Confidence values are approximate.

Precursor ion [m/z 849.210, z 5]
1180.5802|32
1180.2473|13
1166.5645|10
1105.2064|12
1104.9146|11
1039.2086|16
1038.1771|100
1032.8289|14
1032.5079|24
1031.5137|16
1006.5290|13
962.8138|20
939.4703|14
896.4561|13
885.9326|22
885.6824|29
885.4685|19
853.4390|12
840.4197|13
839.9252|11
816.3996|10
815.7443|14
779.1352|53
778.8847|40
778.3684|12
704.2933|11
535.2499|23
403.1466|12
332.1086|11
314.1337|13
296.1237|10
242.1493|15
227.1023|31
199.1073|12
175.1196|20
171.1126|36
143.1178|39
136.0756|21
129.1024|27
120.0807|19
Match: AVASEDMPESLPEAEQLLQQHAAIKEEIDAHRDDYHR (90%)
Mods: none | Calculated monoisotopic mass: 4241.0084 Da | Cleavages seen: 12 of 36 | Protein match: Spectrin beta chain, erythrocytic (Sptb, P15508) | Location: 1075-1111 | Protein's organism: Mus musculus | Precursor neutral mass: 4241.014 Da
Fragment assignments:
- 1038.1771: y26^3+
- 143.1178: a2
- 171.1126: b2
- 1180.5802: y30^3+ iso1
- 227.1023: int. PE
- 535.2499: y8^2+
- 136.0756: immonium Y
- 962.8138: y24^3+
- 175.1196: y1
- 242.1493: b3
- 939.4703: b26^3+
- 815.7443: y20^3+
- 1180.2473: y30^3+
- 314.1337: int. PES
- 896.4561: b25^3+
- 853.4390: y21^3+
- 403.1466: int. ASED
- 199.1073: int. PE-CO
- 332.1086: int. SED
- 704.2933: b7
- 1166.5645: y19^2+
- 296.1237: int. PES-H2O

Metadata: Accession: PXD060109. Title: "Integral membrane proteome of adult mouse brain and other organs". The specimen is from Mus musculus. Recorded for this sample: genotype: wild type; material: lung; extract: integral membrane fraction (carbonate-extracted); time: adult. Digestion protease: trypsin.